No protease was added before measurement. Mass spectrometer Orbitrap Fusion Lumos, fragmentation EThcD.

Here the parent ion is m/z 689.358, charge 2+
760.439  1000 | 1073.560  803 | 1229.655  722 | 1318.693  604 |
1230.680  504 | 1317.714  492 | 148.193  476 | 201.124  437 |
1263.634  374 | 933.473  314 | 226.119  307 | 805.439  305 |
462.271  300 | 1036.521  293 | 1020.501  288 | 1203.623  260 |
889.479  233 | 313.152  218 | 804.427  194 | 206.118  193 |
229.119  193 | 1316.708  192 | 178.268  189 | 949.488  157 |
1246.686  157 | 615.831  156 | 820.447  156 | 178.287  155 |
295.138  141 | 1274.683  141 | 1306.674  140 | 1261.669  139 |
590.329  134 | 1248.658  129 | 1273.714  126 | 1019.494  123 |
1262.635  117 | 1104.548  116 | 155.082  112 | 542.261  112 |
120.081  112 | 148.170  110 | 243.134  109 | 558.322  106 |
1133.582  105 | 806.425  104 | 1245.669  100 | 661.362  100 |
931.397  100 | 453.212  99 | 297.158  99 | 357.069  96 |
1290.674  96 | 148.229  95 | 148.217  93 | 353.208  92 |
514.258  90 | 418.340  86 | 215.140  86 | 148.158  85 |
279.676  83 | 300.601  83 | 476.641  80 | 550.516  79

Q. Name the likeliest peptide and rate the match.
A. DLISEDVQRRF - 99%

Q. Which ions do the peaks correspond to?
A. y_5++ (353.208), y_6 (820.447), y_7 (949.488), y_8 (1036.521), z_3 (462.271), z_4 (590.329), z_6 (804.427), z_7 (933.473), z_8 (1020.501), z_9 (1133.582), z_10 (1246.686), b_2 (229.119), c_9 (1073.560), c_10 (1229.655), y_8-NH3 (1019.494), y_10-NH3 (1245.669), z_6+H (805.439), a_2 (201.124), imm F (120.081)

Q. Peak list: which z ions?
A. z3, z4, z6, z7, z8, z9 and z10.